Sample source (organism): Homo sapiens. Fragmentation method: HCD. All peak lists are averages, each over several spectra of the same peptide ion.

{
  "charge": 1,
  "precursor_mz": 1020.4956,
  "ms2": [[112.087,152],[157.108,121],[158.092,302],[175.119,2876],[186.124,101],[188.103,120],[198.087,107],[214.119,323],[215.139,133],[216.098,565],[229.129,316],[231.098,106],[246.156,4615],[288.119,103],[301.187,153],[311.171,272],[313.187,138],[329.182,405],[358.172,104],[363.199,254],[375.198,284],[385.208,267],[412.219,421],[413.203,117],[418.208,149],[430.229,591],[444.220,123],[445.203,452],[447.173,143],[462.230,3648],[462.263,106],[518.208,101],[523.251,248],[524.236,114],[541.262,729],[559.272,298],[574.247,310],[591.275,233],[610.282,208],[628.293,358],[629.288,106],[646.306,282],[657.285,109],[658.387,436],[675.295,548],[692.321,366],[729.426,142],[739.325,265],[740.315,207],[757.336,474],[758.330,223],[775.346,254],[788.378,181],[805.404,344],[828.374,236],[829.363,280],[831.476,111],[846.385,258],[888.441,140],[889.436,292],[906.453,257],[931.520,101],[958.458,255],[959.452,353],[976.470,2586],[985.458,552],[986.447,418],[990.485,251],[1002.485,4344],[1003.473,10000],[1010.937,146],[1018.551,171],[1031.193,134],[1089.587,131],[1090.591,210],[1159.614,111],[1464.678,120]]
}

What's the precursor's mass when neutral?
With 1.00728 as the proton mass, (m/z − 1.00728) × 1 = 1019.488 Da.

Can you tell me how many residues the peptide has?
Peptide length = 9 residues.

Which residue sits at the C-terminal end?
Arginine, R.

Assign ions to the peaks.
112.087,imm. R-NH3
157.108,y1-H2O
175.119,y1
188.103,a2
215.139,TL internal
216.098,b2
231.098,TE internal
246.156,y2
288.119,SEA internal
301.187,a3
329.182,b3
375.198,y3
412.219,b4-H2O
413.203,b4-NH3
430.229,b4
444.220,y4-H2O
445.203,y4-NH3
447.173,TESE internal
462.230,y4
541.262,b5-H2O
559.272,b5
574.247,y5-NH3
591.275,y5
628.293,b6-H2O
629.288,b6-H2O M+1
646.306,b6
675.295,y6-NH3
692.321,y6
757.336,b7-H2O
758.330,b7-H2O M+1
775.346,b7
788.378,y7-NH3
805.404,y7
828.374,b8-H2O
829.363,b8-NH3
846.385,b8
888.441,y8-H2O
906.453,y8
1002.485,p-H2O
1003.473,p-NH3

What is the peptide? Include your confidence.
NTLTESEAR
Confidence: firm

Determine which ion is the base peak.
You are looking at p-NH3 at m/z 1003.473, which corresponds to the whole peptide after loss of ammonia.

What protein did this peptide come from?
Keratin, type I cuticular Ha1 (KRT31, Q15323), residues 298 to 306; the same sequence is also encoded elsewhere (other genes: 3).

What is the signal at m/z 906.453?
m/z 906.453, ion y8, the last 8 residues (TLTESEAR), charge 1+.

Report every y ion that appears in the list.
y1, y2, y3, y4, y5, y6, y7 and y8.